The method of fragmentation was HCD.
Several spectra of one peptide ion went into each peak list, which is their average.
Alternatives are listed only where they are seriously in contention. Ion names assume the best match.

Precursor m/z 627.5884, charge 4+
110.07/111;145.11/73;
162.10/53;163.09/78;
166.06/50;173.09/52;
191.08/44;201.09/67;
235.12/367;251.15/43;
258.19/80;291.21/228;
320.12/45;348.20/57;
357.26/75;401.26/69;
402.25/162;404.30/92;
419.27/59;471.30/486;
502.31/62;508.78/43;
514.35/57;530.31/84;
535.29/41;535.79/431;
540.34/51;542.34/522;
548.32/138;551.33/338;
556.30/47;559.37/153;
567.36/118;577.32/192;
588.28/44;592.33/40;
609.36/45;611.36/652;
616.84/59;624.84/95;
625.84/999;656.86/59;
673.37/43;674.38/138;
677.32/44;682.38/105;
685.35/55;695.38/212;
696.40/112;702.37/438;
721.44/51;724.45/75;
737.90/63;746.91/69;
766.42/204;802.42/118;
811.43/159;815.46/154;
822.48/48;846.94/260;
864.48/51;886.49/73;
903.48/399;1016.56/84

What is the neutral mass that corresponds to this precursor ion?
Subtract 1.00728 from the m/z and multiply the result by 4: 2506.324 Da.

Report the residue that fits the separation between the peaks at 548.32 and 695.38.
The spacing of 147.06 matches phenylalanine (F), whose residue mass is 147.07.

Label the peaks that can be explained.
291.21,y1
419.27,y2
548.32,y3
695.38,y4
766.42,y5
903.48,y6
1016.56,y7
508.78,y7++
577.32,y8++
625.84,y9++
682.38,y10++
746.91,y11++
811.43,y12++
846.94,y13++
258.19,b1
357.26,b2
471.30,b3
542.34,b4
702.37,b5
815.46,b6
886.49,b7
401.26,y2-H2O
402.25,y2-NH3
530.31,y3-H2O
616.84,y9-H2O++
673.37,y10-H2O++
802.42,y12-H2O++
685.35,b5-NH3
514.35,a4
674.38,a5
173.09,internal AE-CO
201.09,internal AE
235.12,internal PH
251.15,internal HI
348.20,internal LPH
556.30,internal PHIHA
110.07,imm(H)
145.11,tag ion
696.40,y4 iso1

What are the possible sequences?
[iTRAQ4plex]-LVNAC[Carbamidomethyl]LAEELPHIHAFEQK[iTRAQ4plex]
Estimated probability: 0.99

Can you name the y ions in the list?
y1, y2, y3, y4, y5, y6, y7, y8, y9, y10, y11, y12 and y13.

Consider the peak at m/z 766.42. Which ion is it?
The ion y5 accounts for m/z 766.42: the last 5 residues (AFEQK), charge 1+.